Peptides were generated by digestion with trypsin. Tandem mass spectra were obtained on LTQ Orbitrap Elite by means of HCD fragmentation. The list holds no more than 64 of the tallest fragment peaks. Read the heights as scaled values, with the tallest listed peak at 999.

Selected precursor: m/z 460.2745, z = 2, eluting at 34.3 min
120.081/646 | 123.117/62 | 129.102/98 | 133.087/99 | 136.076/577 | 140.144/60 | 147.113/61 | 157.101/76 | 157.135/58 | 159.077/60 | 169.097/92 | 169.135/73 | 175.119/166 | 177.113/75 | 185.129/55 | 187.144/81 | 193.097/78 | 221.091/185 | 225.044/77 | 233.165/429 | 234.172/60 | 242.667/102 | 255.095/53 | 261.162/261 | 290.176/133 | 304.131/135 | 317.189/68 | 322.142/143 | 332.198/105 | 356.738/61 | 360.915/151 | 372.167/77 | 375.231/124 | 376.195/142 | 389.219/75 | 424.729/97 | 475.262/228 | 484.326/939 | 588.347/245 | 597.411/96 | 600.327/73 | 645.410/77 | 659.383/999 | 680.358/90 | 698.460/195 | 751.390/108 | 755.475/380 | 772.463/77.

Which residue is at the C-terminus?
That is arginine (R).

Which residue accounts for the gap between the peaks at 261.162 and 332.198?
A gap of 71.036 fits alanine (A), residue mass 71.037.

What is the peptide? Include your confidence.
1. FLALVSNR, probable, 90%

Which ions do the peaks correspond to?
175.119 is y1, 376.195 is y3, 475.262 is y4, 588.347 is y5, 659.383 is y6, 772.463 is y7, 261.162 is b2, 332.198 is b3, 233.165 is a2, 120.081 is imm. F

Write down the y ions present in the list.
y1, y3, y4, y5, y6 and y7.

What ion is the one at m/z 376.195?
What appears at m/z 376.195 is y3, namely the last 3 residues (SNR), charge 1+.

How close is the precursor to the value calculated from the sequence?
We calculate m/z 460.2716, so the error is +6.2 ppm.